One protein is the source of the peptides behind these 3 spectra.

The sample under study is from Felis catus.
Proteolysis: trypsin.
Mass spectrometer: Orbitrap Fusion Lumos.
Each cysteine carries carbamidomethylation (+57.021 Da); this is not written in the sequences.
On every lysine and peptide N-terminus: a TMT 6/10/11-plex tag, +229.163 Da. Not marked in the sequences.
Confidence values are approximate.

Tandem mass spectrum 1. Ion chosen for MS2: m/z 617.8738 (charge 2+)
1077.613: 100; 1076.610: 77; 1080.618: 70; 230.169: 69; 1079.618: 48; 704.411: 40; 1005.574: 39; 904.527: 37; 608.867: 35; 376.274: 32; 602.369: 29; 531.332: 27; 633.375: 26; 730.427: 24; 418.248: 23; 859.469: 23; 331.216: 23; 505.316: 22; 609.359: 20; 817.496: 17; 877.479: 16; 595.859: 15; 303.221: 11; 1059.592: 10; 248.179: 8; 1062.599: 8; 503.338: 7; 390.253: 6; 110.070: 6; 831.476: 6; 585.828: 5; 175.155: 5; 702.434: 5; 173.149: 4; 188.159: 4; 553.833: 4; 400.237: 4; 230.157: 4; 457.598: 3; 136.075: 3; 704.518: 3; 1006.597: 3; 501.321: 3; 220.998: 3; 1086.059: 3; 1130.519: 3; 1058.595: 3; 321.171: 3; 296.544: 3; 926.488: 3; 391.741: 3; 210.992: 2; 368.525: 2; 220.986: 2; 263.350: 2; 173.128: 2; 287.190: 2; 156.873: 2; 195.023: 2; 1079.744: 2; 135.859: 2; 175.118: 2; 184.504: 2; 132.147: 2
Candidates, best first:
#1 TSLAQEK 99%
Fragment matches: whole tag 230.169; y4 704.411; y6 904.527; prec-18^2 608.867; y1 376.274; b4 602.369; b3 531.332; y3 633.375; b5 730.427; b2 418.248; b6 859.469; b1 331.216; y2 505.316; prec-17^2 609.359; y5 817.496; a1 303.221; a3 503.338; a2 390.253; a6 831.476; a5 702.434; b2-18 400.237

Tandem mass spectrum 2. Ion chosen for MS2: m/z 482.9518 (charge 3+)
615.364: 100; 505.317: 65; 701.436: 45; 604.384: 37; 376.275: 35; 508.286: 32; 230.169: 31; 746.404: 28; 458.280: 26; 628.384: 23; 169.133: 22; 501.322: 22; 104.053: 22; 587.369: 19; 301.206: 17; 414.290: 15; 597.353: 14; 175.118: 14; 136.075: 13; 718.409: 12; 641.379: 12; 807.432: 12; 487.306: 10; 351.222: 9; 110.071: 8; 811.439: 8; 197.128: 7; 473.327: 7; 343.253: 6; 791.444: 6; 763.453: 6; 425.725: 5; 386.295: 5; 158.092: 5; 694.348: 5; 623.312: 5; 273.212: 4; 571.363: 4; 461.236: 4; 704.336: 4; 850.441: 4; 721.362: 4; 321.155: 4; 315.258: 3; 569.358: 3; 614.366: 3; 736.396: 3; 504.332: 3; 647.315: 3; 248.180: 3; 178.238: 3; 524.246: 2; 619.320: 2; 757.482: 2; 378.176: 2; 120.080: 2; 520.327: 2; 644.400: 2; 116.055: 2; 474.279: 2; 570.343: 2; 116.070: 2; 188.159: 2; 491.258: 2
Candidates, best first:
#1 AISNMPVEK 99%
Fragment matches: b4 615.364; y2 505.317; y4 701.436; y3 604.384; y1 376.275; whole tag 230.169; b5 746.404; PV-28 internal 169.133; b3 501.322; imm M 104.053; a4 587.369; b1 301.206; b2 414.290; b4-18 597.353; a5 718.409; y2-18 487.306; y4^2 351.222; PV internal 197.128; a3 473.327; a2 386.295; a1 273.212

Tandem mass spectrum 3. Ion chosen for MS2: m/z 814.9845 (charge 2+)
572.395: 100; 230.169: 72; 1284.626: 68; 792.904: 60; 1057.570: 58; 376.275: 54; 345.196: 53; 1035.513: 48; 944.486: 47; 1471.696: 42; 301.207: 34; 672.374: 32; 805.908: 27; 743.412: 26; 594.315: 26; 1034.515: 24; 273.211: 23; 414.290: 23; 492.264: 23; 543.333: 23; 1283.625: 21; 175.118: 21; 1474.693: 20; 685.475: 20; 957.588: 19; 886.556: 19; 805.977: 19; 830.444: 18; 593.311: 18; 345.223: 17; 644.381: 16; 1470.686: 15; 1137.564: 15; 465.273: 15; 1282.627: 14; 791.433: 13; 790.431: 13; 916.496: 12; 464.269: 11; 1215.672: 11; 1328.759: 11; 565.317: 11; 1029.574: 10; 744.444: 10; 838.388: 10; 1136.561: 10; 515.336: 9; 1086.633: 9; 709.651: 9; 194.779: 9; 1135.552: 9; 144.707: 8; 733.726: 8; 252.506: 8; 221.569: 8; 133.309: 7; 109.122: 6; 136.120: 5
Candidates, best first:
#1 ALEEASNLPVK 99%
Fragment matches: y3 572.395; whole tag 230.169; b8 1057.570; y1 376.275; b7 944.486; b1 301.207; b4 672.374; b5 743.412; a1 273.211; b2 414.290; b3 543.333; y4 685.475; y7 957.588; y6 886.556; prec-18^2 805.977; b6 830.444; a4 644.381; a7 916.496; y9 1215.672; y10 1328.759; a8 1029.574; a3 515.336; y8 1086.633

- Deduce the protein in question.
  Aminopeptidase (ENPEP, A0ABI7YXB6).

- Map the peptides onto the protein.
  AISNMPVEK (250-258), ALEEASNLPVK (517-527), TSLAQEK (805-811).

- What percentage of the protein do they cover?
  27 of its 952 residues (3%).